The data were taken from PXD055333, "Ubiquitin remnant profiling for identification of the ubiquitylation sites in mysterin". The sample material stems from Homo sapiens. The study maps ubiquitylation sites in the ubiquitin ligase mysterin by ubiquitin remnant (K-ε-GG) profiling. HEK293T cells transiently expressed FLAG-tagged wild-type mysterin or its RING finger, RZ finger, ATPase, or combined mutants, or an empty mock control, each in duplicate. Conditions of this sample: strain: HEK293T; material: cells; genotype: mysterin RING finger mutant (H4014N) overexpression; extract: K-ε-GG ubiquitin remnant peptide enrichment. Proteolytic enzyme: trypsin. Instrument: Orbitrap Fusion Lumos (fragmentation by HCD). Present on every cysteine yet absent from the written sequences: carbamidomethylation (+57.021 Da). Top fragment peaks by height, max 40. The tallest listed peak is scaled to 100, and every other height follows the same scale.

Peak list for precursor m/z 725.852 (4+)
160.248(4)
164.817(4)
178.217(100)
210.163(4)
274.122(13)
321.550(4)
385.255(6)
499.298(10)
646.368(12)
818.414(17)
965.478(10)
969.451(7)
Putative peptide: MAALEAK(gg)ICHQIEYYFGDFNLPR
Confidence: good, 90%
PTMs: a diglycine remnant of ubiquitin on K7; Formula: C131H194N34O37S2; Theoretical neutral mass: 2899.3786 Da; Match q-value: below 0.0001; Protein match: Lupus La protein (SSB, P05455); Position in protein: 10-32; Taxon: Homo sapiens; Order not shown by the fragments: M1-A3, L4-Y15, G17-D18, L21-R23
Ion assignments: 385.26: y3; 499.30: y4; 646.37: y5; 818.41: y7; 965.48: y8; 274.12: b3